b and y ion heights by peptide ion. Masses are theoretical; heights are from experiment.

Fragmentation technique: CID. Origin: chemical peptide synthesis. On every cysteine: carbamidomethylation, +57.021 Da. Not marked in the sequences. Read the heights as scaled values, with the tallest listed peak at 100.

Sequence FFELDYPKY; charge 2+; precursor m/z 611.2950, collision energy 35
182.081: 4 = y1
295.144: 41 = b2
310.176: 8 = y2
407.229: 39 = y3
424.187: 26 = b3
464.227: 2 = y7^2+
520.758: 12 = b8^2+
537.271: 17 = b4
570.292: 34 = y4
652.298: 22 = b5
685.319: 37 = y5
798.403: 47 = y6
815.361: 24 = b6
912.414: 4 = b7
927.446: 100 = y7
1040.509: 13 = b8
1074.514: 6 = y8

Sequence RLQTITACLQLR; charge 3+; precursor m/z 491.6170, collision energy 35
175.119: 13 = y1
199.629: 1 = b3^2+
208.634: 3 = y3^2+
250.153: 3 = b4^2+
265.176: 7 = y4^2+
270.192: 3 = b2
288.203: 27 = y2
306.695: 31 = b5^2+
345.192: 26 = y5^2+
357.219: 44 = b6^2+
380.710: 28 = y6^2+
392.737: 25 = b7^2+
398.251: 7 = b3
416.262: 51 = y3
431.234: 75 = y7^2+
472.753: 71 = b8^2+
499.299: 25 = b4
529.346: 100 = y4
538.300: 5 = y9^2+
593.324: 36 = b10^2+
602.329: 1 = y10^2+
612.383: 49 = b5
649.866: 56 = b11^2+
658.871: 2 = y11^2+
689.376: 73 = y5
713.430: 20 = b6
760.413: 26 = y6
784.468: 12 = b7
861.461: 53 = y7
944.498: 9 = b8

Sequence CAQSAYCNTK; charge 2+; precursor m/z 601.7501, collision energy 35
232.075: 16 = b2
248.160: 4 = y2
343.152: 10 = y5^2+
360.134: 46 = b3
362.203: 10 = y3
447.166: 16 = b4
486.216: 14 = y8^2+
518.203: 15 = b5
521.735: 4 = y9^2+
522.234: 42 = y4
681.266: 11 = b6
685.297: 95 = y5
756.334: 51 = y6
841.297: 4 = b7
843.367: 100 = y7
955.340: 9 = b8
971.425: 45 = y8
1042.462: 4 = y9
1056.387: 6 = b9

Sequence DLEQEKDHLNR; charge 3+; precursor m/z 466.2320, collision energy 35
175.119: 2 = y1
201.627: 32 = y3^2+
229.118: 12 = b2
270.156: 7 = y4^2+
289.162: 3 = y2
358.161: 3 = b3
372.182: 1 = b6^2+
391.717: 9 = y6^2+
402.246: 10 = y3
456.238: 18 = y7^2+
498.225: 7 = b8^2+
520.268: 18 = y8^2+
539.305: 6 = y4
554.767: 2 = b9^2+
584.789: 100 = y9^2+
611.789: 3 = b10^2+
615.262: 3 = b5
641.331: 2 = y10^2+
654.332: 4 = y5
858.384: 2 = b7

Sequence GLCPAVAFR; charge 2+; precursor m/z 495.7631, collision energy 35
171.113: 3 = b2
175.119: 2 = y1
322.187: 3 = y2
330.695: 2 = y6^2+
331.143: 55 = b3
393.224: 14 = y3
410.710: 100 = y7^2+
428.196: 6 = b4
467.252: 10 = y8^2+
563.330: 2 = y5
598.302: 12 = b6
660.383: 93 = y6
669.339: 3 = b7
816.407: 2 = b8
820.413: 12 = y7

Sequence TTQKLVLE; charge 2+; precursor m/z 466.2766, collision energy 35
148.060: 27 = y1
203.103: 42 = b2
261.145: 70 = y2
331.161: 3 = b3
360.213: 9 = y3
365.229: 18 = y6^2+
392.750: 21 = b7^2+
415.753: 12 = y7^2+
459.256: 6 = b4
572.340: 12 = b5
601.392: 21 = y5
671.409: 91 = b6
729.451: 100 = y6
784.493: 85 = b7